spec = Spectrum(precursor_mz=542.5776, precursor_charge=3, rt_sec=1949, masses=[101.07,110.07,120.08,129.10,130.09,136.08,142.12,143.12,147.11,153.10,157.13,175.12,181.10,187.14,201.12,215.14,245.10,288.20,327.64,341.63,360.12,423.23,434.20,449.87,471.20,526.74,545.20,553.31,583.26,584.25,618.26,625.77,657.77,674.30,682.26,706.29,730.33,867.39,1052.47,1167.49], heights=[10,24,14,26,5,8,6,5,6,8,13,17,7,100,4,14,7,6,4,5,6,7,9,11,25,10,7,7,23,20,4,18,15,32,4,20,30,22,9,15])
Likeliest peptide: TIPM[Oxidation]DGQHFC[Carbamidomethyl]FTR [99%]
Modified residues: oxidation on M4 and carbamidomethylation on C10
Chemical formula: C70H104N20O21S2
Error: -1.0 ppm
Protein's organism: Homo sapiens
Identified fragments:
y1: 175.12
y3: 423.23
y4: 583.26
y5: 730.33
y6: 867.39
y6^2+: 434.20
y8: 1052.47
y8^2+: 526.74
y9: 1167.49
y9^2+: 584.25
y10^2+: 657.77
y11^2+: 706.29
y11^3+: 471.20
b2: 215.14
y10-CH4SO^2+: 625.77
y11-CH4SO^2+: 674.30
a2: 187.14
int. PM[Oxidation]: 245.10
int. PM[Oxidation]D: 360.12
int. PM[Oxidation]DGQ: 545.20
int. PM[Oxidation]DGQH: 682.26
immonium Q: 101.07
immonium H: 110.07
immonium F: 120.08

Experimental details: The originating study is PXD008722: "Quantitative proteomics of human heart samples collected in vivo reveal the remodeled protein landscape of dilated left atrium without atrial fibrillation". Taxon: Homo sapiens. Conditions of this sample: material: right atrium biopsy; clinical group: mitral valve regurgitation; fraction: 12. Proteolysis: trypsin. Note that the data were acquired on Q Exactive with HCD fragmentation.